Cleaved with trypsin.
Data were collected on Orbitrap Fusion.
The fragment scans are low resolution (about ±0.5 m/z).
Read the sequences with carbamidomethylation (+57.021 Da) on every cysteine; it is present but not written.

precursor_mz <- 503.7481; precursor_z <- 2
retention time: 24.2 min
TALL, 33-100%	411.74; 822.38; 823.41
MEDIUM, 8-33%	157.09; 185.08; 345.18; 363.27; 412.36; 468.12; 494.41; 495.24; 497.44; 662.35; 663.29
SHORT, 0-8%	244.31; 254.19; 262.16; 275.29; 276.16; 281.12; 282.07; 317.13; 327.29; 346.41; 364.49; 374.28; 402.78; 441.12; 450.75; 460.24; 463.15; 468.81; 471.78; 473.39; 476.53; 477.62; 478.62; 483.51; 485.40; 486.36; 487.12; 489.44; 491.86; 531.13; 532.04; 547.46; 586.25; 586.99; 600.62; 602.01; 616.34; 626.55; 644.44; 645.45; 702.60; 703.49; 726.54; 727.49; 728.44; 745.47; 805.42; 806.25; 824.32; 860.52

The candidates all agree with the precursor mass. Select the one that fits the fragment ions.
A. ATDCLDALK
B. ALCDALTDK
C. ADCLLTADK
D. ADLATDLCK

B
The counts of b and y ions that match are 2 for A, 15 for B, 6 for C and 4 for D.

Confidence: 99%
What each peak is:
a2 157.09
b2 185.08
y2 262.16
b3 345.18
y3 363.27
y7²⁺ 411.74
b4 460.24
y8²⁺ 468.12
b5 531.13
b5+i 532.04
y5 547.46
a6 616.34
y6 662.35
y6+i 663.29
b7-H2O 727.49
b7 745.47
y7-NH3 805.42
y7-NH3+i 806.25
y7 822.38
y7+i 823.41